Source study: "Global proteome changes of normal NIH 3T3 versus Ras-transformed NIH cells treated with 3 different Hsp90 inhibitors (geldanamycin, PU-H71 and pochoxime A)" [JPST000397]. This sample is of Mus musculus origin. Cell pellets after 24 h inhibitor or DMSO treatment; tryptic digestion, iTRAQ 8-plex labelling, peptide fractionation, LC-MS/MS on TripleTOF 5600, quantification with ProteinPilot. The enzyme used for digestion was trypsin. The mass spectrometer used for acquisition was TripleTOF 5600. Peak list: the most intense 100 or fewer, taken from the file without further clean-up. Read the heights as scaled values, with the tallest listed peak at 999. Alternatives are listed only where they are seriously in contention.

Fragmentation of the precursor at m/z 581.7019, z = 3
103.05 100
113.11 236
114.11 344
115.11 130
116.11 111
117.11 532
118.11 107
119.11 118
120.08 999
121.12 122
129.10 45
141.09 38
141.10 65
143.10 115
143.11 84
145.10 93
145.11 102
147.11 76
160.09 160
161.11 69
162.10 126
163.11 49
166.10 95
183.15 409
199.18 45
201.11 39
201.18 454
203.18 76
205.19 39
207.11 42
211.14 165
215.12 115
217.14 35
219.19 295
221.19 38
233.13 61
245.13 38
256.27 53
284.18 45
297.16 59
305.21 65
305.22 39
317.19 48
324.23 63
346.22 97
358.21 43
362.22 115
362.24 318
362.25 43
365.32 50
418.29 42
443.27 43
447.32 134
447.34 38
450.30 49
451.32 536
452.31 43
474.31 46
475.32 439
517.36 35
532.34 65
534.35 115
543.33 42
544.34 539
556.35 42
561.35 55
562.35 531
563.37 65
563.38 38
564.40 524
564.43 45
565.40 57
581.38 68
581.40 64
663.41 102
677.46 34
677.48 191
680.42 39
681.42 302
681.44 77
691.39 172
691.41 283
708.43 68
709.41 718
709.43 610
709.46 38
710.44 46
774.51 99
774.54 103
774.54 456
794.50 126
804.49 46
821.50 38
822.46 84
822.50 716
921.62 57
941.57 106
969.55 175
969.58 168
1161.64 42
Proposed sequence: (itraq8)-GLSFLFPLLK(itraq8) [0.99]
Formula: C72[13C]14H139N17[15N]2O18
Error: -6.7 ppm
Matched intensity: 50%
Protein match: Eukaryotic translation initiation factor 4 gamma 2 (Eif4g2, Q62448)
Protein positions: 722-731
Interpreted peaks: 113.11: reporter ion, 114.11: reporter ion, 115.11: reporter ion, 116.11: reporter ion, 117.11: reporter ion, 118.11: reporter ion, 119.11: reporter ion, 121.12: reporter ion, 217.14: int(FP-28), 245.13: int(FP), 324.23: int(PLL), 362.24: b1, 447.32: a2, 451.32: y1, 475.32: b2, 534.35: a3, 544.34: b3-18, 562.35: b3, 564.40: y2, 565.40: y2 13C, 677.48: y3, 681.42: a4, 691.41: b4-18, 709.43: b4, 774.54: y4, 794.50: a5, 804.49: b5-18, 822.50: b5, 921.62: y5, 969.58: b6